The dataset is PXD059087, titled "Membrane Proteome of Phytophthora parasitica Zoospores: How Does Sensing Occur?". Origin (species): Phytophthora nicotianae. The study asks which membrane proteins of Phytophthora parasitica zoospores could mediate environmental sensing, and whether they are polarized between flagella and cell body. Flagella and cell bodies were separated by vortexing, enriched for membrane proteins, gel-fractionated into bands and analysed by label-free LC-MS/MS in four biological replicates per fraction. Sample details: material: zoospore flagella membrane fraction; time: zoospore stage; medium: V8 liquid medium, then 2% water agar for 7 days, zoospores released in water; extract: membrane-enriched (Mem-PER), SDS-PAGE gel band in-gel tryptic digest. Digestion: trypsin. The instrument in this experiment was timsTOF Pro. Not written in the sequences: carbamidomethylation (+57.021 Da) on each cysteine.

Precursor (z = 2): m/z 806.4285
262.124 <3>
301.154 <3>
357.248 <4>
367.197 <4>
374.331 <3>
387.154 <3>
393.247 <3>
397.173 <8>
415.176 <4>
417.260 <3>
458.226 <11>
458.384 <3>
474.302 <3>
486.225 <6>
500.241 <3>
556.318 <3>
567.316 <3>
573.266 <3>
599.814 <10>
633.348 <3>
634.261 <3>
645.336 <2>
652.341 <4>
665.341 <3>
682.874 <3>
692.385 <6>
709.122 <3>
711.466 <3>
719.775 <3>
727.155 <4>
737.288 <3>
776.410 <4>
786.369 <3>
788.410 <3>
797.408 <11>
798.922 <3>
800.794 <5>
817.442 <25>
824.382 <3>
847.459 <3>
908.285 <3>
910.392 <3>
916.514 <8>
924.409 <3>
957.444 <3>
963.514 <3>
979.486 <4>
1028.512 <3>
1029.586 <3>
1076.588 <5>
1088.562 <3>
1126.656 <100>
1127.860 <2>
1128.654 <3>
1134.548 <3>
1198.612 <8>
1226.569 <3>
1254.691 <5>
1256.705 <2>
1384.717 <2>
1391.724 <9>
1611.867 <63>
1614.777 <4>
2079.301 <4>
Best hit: Q(+0.98)VEGAPLVTVEDVVR, 0.90
Theoretical neutral mass: 1610.8516 Da
Explained intensity: 56%
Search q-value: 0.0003
Interpreted peaks:
1126.656 y10
1611.867 parent
817.442 y7
458.226 a5
397.173 b4-H2O
916.514 y8
692.385 y13 2+
486.225 b5
1254.691 y12
415.176 b4
1029.586 y9